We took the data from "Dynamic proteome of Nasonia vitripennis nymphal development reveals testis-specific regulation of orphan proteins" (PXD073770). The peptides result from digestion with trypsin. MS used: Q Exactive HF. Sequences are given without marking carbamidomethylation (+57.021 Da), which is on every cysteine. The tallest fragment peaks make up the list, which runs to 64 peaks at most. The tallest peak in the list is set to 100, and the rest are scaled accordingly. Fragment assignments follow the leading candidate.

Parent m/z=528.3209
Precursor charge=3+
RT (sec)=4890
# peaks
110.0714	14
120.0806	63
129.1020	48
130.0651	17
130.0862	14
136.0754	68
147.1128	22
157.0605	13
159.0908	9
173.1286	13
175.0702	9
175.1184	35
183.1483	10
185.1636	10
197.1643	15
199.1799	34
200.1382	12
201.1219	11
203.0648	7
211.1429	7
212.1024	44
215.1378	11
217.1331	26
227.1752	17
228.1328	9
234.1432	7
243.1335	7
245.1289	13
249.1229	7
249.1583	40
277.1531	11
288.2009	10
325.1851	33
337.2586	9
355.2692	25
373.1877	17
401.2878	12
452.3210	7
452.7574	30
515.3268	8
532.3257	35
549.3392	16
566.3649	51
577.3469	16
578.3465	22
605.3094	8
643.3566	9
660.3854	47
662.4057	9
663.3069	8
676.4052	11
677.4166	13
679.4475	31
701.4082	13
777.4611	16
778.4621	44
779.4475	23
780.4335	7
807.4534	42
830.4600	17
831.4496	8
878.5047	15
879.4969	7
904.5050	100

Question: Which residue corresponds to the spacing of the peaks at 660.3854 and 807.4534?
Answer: The match is phenylalanine (F): gap 147.0680, residue mass 147.0684.

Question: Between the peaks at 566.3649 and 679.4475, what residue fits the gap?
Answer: The interval measures 113.0826 and matches leucine or isoleucine (L/I), residue mass 113.0841.

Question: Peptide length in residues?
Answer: Residues: 13.

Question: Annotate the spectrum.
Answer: y1 +R at 175.1184 | y2 +L at 288.2009 | y3 +L at 401.2878 | y4 +M at 532.3257 | y5 +Q at 660.3854 | y6 +F at 807.4534 | y7 +P at 904.5050 | y7^2+ at 452.7574 | b3 +KII at 355.2692 | b4 +P at 452.3210 | b5 +N at 566.3649 | b6 +I at 679.4475 | y5-NH3 at 643.3566 | b3-H2O at 337.2586 | b5-NH3 at 549.3392 | int. IPN at 325.1851 | int. PFQ at 373.1877 | imm(F) at 120.0806

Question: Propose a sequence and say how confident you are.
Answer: KIIPNIPFQMLLR
Conf.: 99%
Could also be: nothing close